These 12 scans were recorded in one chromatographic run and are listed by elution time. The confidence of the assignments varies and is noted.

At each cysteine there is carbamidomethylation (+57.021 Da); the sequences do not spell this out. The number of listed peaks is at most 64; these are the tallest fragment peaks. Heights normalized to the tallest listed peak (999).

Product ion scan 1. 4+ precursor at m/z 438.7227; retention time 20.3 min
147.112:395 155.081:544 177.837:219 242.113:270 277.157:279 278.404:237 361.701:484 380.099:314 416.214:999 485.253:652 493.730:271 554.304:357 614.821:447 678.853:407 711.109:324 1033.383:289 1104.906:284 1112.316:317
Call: GPSGPQGIRGDKGEPGDK
Estimated confidence: 90%
Molecular formula: C72H118N24O27; Calculated monoisotopic mass: 1750.8598 Da; Protein: Collagen alpha-2(I) chain (Col1a2, Q01149); Position in protein: 1003-1020; Neutral mass: 1750.862 Da
Peaks accounted for: y4 = 416.214 | y14^3 = 485.253 | b2 = 155.081 | y12^2 = 614.821 | y13^2 = 678.853 | y1 = 147.112 | b3 = 242.113

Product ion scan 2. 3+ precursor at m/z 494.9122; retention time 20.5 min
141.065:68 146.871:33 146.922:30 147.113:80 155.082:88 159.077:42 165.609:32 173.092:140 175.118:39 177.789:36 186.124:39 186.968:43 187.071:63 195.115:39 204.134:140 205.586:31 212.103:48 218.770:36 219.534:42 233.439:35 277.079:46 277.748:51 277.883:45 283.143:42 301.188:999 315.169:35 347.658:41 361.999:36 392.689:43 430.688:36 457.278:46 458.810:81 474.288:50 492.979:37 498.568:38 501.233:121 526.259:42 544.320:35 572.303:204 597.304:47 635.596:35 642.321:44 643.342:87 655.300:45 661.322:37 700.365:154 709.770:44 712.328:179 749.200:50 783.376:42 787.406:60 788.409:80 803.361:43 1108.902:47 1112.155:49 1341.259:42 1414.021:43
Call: GEKGEPGGAGADGVPGK
Estimated confidence: 99%
Molecular formula: C61H99N19O24; Calculated monoisotopic mass: 1481.7110 Da; Protein: Collagen alpha-1(III) chain (Col3a1, P08121); Position in protein: 740-756; Neutral mass: 1481.715 Da
Peaks accounted for: y3 = 301.188 | y6 = 572.303 | b8 = 712.328 | y8 = 700.365 | y2 = 204.134 | b5 = 501.233 | PG internal = 155.082 | y7 = 643.342 | y1 = 147.113 | b2 = 187.071 | PGG internal = 212.103 | y5 = 457.278 | b7 = 655.300 | PGGA internal = 283.143 | b9 = 783.376 | a2 = 159.077 | b8-H2O^2 = 347.658 | y2-H2O = 186.124 | b3 = 315.169

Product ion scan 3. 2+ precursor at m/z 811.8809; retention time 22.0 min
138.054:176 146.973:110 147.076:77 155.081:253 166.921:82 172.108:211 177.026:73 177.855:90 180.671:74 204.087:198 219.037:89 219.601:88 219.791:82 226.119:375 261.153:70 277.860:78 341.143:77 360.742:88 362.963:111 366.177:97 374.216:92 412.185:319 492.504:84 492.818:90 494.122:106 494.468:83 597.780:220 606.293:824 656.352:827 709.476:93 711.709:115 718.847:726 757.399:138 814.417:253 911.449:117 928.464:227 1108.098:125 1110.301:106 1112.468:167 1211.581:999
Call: GEPGAPGENGTPGQAGAR
Estimated confidence: 90%
Molecular formula: C65H103N23O26; Calculated monoisotopic mass: 1621.7445 Da; Protein: Collagen alpha-2(I) chain (Col1a2, Q01149); Position in protein: 205-222; Neutral mass: 1621.747 Da
Peaks accounted for: y13 = 1211.581 | y7 = 656.352 | y13^2 = 606.293 | y16^2 = 718.847 | PGA internal = 226.119 | b5 = 412.185 | PG internal = 155.081 | y9 = 814.417 | y10 = 928.464 | y13-NH3^2 = 597.780 | y8 = 757.399 | y4 = 374.216 | b4 = 341.143

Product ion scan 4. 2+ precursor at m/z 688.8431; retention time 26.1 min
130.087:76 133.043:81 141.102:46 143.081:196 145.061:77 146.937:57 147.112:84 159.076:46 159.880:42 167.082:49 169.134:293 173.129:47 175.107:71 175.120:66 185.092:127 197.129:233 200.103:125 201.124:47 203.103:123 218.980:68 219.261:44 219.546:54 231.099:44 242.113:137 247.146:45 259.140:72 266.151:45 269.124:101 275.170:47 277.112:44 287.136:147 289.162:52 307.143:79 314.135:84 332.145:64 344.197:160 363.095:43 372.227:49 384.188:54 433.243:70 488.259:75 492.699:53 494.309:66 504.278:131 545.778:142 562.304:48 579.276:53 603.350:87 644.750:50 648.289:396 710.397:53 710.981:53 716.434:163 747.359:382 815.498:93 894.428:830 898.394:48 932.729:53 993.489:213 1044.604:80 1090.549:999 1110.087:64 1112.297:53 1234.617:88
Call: AAGSPVFVCQANR
Estimated confidence: 99%
Molecular formula: C58H93N19O18S; Calculated monoisotopic mass: 1375.6667 Da; Protein: Sushi, von Willebrand factor type A, EGF and pentraxin domain-containing protein 1 (Svep1, A2AVA0); Position in protein: 2236-2248; Neutral mass: 1375.672 Da
Peaks accounted for: y9 = 1090.549 | y7 = 894.428 | y5 = 648.289 | y6 = 747.359 | PV-CO internal = 169.134 | PV internal = 197.129 | y8 = 993.489 | b2 = 143.081 | PVF internal = 344.197 | b4 = 287.136 | y9^2 = 545.778 | GSP internal = 242.113 | SP internal = 185.092 | b3 = 200.103 | b4-H2O = 269.124 | imm. C(cam) = 133.043 | GS internal = 145.061 | y4 = 488.259 | a4 = 259.140 | y1 = 175.120 | b5 = 384.188 | y2 = 289.162 | SP-H2O internal = 167.082 | VF internal = 247.146

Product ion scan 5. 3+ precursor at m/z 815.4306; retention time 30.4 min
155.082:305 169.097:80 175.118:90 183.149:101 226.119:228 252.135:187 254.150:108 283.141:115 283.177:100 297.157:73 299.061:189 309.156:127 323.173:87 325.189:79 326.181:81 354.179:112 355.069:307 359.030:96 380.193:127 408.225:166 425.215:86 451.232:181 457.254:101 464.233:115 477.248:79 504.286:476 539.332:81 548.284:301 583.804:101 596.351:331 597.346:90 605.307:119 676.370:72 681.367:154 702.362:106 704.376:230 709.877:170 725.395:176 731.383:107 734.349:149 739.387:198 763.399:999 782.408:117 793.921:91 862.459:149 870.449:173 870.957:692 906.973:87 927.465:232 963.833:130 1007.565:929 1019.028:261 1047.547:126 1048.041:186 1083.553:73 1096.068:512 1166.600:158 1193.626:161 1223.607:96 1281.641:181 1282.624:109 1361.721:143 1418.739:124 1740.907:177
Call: VGPPGPAGAPGPAGPAGEPGKEGPPGLR
Estimated confidence: 90%
Molecular formula: C108H170N32O33; Calculated monoisotopic mass: 2443.2608 Da; Protein: Collagen alpha-2(V) chain (Col5a2, Q3U962); Position in protein: 915-942; Neutral mass: 2443.270 Da
Peaks accounted for: y26^3 = 763.399 | y10 = 1007.565 | y19^2 = 870.957 | y25^2 = 1096.068 | y10^2 = 504.286 | y6 = 596.351 | GP internal = 155.082 | y23^2 = 1019.028 | b9 = 704.376 | GPA internal = 226.119 | GPP internal = 252.135 | y24^2 isotope = 1048.041 | PGPAGA internal = 451.232 | y19 = 1740.907 | y7 = 725.395 | y15^2 = 709.877 | b5 = 408.225 | y12 = 1193.626 | y14^2 = 681.367 | y14 = 1361.721 | GPPG internal = 309.156 | PGPAG internal = 380.193 | y24^2 = 1047.547 | y15 = 1418.739 | y27^3 = 782.408 | GPAG internal = 283.141 | b3 = 254.150 | PGK internal = 283.177 | y17^2 = 793.921 | y1 = 175.118 | PGPA internal = 323.173 | y5 = 539.332 | PA internal = 169.097 | PPGPAG internal = 477.248 | b14 = 1083.553 | PAGA internal = 297.157

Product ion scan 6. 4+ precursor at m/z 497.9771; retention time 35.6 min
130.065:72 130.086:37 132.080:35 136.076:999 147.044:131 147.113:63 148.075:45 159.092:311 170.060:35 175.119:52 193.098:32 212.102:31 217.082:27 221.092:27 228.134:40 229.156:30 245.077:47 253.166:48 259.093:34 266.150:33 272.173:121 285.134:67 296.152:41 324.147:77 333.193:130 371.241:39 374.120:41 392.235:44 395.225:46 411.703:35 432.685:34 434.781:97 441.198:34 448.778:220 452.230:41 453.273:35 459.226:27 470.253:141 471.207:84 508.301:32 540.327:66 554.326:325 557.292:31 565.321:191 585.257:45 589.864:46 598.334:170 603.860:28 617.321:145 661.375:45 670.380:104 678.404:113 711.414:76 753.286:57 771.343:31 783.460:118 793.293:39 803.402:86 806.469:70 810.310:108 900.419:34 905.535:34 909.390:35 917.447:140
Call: YGDNNHSQGVNWFHWK
Estimated confidence: 90%
Molecular formula: C91H117N27O25; Calculated monoisotopic mass: 1987.8714 Da; Protein: Tenascin (Tnc, Q80YX1); Position in protein: 2067-2082; Neutral mass: 1987.879 Da
Peaks accounted for: imm. Y = 136.076 | imm. W = 159.092 | y4 = 617.321 | y3 = 470.253 | y6 = 917.447 | y2 = 333.193 | y5 = 803.402 | y1 = 147.113 | NWFH internal = 585.257 | y1-NH3 = 130.086 | y6-NH3 = 900.419 | a2 = 193.098 | b2 = 221.092 | y6^2 = 459.226
Probably co-isolated: LRPRPYLPNVDEEVQIGHVPR, charge 5, m/z 497.68; its peaks: y1 = 175.119 | y2 = 272.173 | y3 = 371.241 | y4 = 508.301 | y5 = 565.321 | y6 = 678.404 | b6 = 783.460 | y7 = 806.469 | y8 = 905.535

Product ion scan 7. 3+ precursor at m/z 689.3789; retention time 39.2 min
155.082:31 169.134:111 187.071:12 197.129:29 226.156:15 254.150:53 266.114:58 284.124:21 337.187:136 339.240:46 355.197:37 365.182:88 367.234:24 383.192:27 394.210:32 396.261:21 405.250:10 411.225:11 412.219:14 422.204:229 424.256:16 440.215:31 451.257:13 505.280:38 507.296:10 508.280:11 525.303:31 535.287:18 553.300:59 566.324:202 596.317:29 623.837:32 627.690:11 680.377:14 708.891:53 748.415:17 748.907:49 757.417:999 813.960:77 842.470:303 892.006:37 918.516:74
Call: EGPVGLPGIDGRPGPIGPAGPR
Estimated confidence: 90%
Molecular formula: C91H148N28O27; Calculated monoisotopic mass: 2065.1069 Da; Protein: Collagen alpha-2(I) chain (Col1a2, Q01149); Position in protein: 471-492; Neutral mass: 2065.115 Da
Peaks accounted for: y16^2 = 757.417 | y18^2 = 842.470 | b5-H2O = 422.204 | y12^2 = 566.324 | PV-CO internal = 169.134 | b4-H2O = 365.182 | y17^2 = 813.960 | y10 = 918.516 | b6 = 553.300 | b3-H2O = 266.114 | y15^2 = 708.891 | GPV internal = 254.150 | y16-NH3^2 = 748.907 | y19^2 = 892.006 | a4 = 355.197 | y13^2 = 623.837 | a6 = 525.303 | b5 = 440.215 | GP internal = 155.082 | PV internal = 197.129 | PGIDGR internal = 596.317 | b4 = 383.192 | PVGL internal = 367.234 | b3 = 284.124 | b6-H2O = 535.287 | y16-H2O^2 = 748.415 | y14^2 = 680.377 | a5 = 412.219 | b2 = 187.071

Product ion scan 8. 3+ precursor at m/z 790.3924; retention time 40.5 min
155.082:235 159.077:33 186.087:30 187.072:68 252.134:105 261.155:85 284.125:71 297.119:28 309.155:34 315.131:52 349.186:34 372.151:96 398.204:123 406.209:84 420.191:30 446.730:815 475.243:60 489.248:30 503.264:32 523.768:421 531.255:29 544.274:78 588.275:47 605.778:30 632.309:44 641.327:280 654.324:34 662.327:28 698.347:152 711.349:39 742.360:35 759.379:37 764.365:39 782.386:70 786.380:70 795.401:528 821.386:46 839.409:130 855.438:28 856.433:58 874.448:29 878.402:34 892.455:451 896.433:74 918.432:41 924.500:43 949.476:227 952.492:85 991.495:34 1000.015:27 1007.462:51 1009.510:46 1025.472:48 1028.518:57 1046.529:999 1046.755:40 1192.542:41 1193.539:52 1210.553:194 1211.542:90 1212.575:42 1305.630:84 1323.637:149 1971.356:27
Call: GEQGPPGPTGFQGLPGPPGPPGEGGK
Estimated confidence: 99%
Molecular formula: C105H157N29O34; Calculated monoisotopic mass: 2368.1448 Da; Protein: Collagen alpha-2(V) chain (Col5a2, Q3U962); Position in protein: 664-689; Neutral mass: 2368.155 Da
Peaks accounted for: y12 = 1046.529 | y10^2 = 446.730 | y9 = 795.401 | y10 = 892.455 | y12^2 = 523.768 | y7 = 641.327 | GP internal = 155.082 | y11 = 949.476 | b13 = 1210.553 | y8 = 698.347 | b14 = 1323.637 | y9^2 = 398.204 | GPP internal = 252.134 | b4 = 372.151 | y3 = 261.155 | PGPPG internal = 406.209 | b14-H2O = 1305.630 | y6 = 544.274 | PGE internal = 284.125 | b2 = 187.072 | y11^2 = 475.243 | y12-H2O = 1028.518 | b13-H2O isotope = 1193.539 | b3 = 315.131 | b11-H2O = 1007.462 | b11 = 1025.472 | PTGFQG internal = 588.275 | b9 = 821.386 | b13-H2O = 1192.542 | PPGP internal = 349.186 | GPPG internal = 309.155 | b10 = 878.402 | a2 = 159.077 | PGPPGP internal = 503.264 | QG internal = 186.087 | PTGFQ internal = 531.255 | y10-H2O = 874.448 | b3-H2O = 297.119

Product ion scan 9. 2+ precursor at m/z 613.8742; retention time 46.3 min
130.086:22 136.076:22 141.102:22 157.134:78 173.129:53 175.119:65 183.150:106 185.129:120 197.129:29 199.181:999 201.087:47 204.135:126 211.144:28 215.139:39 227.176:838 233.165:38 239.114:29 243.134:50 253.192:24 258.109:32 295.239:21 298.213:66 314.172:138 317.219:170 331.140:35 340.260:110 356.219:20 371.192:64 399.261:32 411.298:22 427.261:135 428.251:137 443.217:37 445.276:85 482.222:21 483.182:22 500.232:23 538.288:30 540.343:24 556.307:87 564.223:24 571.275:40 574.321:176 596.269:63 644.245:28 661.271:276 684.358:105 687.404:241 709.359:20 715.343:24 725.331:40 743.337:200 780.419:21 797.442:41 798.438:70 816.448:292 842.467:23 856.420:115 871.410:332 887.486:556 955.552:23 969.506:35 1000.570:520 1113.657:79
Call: IALLEEARRR
Estimated confidence: 90%
Molecular formula: C52H95N19O15; Calculated monoisotopic mass: 1225.7255 Da; Protein: Ezrin (Ezr, P26040); Position in protein: 428-437; Neutral mass: 1225.734 Da
Peaks accounted for: y6 = 816.448 | y5 = 687.404 | b2 = 185.129 | y9 = 1113.657 | a2 = 157.134 | y6-H2O = 798.438 | b3 = 298.213 | y1 = 175.119 | b5 = 540.343 | b4 = 411.298
Probably co-isolated: THEDLFIIPIPNCDR, charge 3, m/z 613.98; its peaks: b2 = 239.114 | b4 = 483.182 | y4 = 564.223 | b5 = 596.269 | y5 = 661.271 | b6 = 743.337 | b7 = 856.420 | y7 = 871.410 | b8 = 969.506

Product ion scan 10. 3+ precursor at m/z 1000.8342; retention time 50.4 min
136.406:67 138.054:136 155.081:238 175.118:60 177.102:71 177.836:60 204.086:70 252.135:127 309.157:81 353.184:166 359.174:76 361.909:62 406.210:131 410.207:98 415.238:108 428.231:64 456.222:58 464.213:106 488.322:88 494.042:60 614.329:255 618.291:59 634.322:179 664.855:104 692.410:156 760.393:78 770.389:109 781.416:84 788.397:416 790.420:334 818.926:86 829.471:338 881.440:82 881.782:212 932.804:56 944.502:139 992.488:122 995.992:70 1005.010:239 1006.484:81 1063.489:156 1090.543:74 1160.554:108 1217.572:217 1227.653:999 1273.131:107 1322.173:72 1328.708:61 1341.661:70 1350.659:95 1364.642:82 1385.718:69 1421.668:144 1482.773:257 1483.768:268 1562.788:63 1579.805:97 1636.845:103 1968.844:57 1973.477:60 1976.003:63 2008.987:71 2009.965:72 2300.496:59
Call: GFPGPPGPDGLPGSMGPPGTPSVDHGFLVTR
Estimated confidence: 90%
Molecular formula: C135H202N36O40S; Calculated monoisotopic mass: 2999.4600 Da; Protein: Collagen alpha-1(IV) chain (Col4a1, P02463); Position in protein: 1420-1450; Neutral mass: 2999.481 Da
Peaks accounted for: y11 = 1227.653 | y7 = 829.471 | y15^2 = 790.420 | y14 isotope = 1483.768 | y14 = 1482.773 | y11^2 = 614.329 | y20^2 = 1005.010 | PG internal = 155.081 | PPGT internal = 353.184 | y6 = 692.410 | b16 = 1421.668 | y8 = 944.502 | PGPPG internal = 406.210 | PGP internal = 252.135 | b11 = 992.488 | y7^2 = 415.238 | y26^2 = 1273.131 | PPGPD internal = 464.213 | y12^2 = 664.855 | y16 = 1636.845 | y15 = 1579.805 | y4 = 488.322 | y16^2 = 818.926 | y15-H2O^2 = 781.416 | b15 = 1364.642 | GPPG internal = 309.157 | b4 = 359.174 | y20 = 2008.987 | a2 = 177.102 | y28-NH3^2 = 1341.661 | y20-H2O^2 = 995.992 | y13 = 1385.718 | a5 = 428.231 | y15-NH3 = 1562.788 | y12 = 1328.708 | y1 = 175.118 | b5 = 456.222 | y29^3 = 932.804

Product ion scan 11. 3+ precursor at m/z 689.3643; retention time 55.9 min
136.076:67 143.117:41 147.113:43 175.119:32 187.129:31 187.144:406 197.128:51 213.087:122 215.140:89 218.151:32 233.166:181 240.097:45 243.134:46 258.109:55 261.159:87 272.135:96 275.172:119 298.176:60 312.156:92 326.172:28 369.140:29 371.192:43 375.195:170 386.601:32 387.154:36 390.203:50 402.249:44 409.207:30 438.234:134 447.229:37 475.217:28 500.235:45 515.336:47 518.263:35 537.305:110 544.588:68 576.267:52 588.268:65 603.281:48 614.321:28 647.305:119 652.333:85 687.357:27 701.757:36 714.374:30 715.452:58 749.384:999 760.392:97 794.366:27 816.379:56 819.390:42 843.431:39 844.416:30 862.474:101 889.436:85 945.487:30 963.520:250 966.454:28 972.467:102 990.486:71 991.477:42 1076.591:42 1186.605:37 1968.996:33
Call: FLEQELETITIPDVYGAK
Estimated confidence: 99%
Molecular formula: C95H148N20O31; Calculated monoisotopic mass: 2065.0619 Da; Protein: Phospholipid transfer protein (Pltp, P55065); Position in protein: 41-58; Neutral mass: 2065.071 Da
Peaks accounted for: y7 = 749.384 | TI-CO internal = 187.144 | y9 = 963.520 | a2 = 233.166 | y7^2 = 375.195 | y4 = 438.234 | PD internal = 213.087 | y3 = 275.172 | b5 = 647.305 | y5 = 537.305 | b8-H2O = 972.467 | y8 = 862.474 | b6 = 760.392 | PDV internal = 312.156 | TI internal = 215.140 | b2 = 261.159 | b7 = 889.436 | y6 = 652.333 | b8 = 990.486 | imm. Y = 136.076 | EQ internal = 258.109 | TI-H2O internal = 197.128 | b3 = 390.203 | PDVYGA internal = 603.281 | LE internal = 243.134 | LEQE internal = 500.235 | EQ-H2O internal = 240.097 | LEQ internal = 371.192 | y1 = 147.113 | y10 = 1076.591 | b10-H2O = 1186.605 | EQE internal = 387.154 | b4 = 518.263 | y2 = 218.151 | EQE-H2O internal = 369.140 | IPD internal = 326.172 | PDVY internal = 475.217

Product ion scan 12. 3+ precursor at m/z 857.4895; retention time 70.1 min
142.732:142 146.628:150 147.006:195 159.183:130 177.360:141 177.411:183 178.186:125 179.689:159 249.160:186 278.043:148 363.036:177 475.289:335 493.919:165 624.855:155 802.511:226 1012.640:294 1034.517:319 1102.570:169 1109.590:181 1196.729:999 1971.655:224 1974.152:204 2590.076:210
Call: YLTLEDVAELVQPSPLTLLTVQK
Estimated confidence: 60%
Lower-ranked matches: another sequence or form, probability 40%
Neutral mass: 2569.447 Da
Peaks accounted for: y11 = 1196.729 | y4 = 475.289 | b9 = 1034.517 | y9 = 1012.640 | y7 = 802.511 | a2 = 249.160

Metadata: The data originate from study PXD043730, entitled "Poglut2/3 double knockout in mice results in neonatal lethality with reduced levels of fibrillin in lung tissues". Source species: Mus musculus. Digestion enzyme: trypsin. Run on Q Exactive, fragmented with HCD.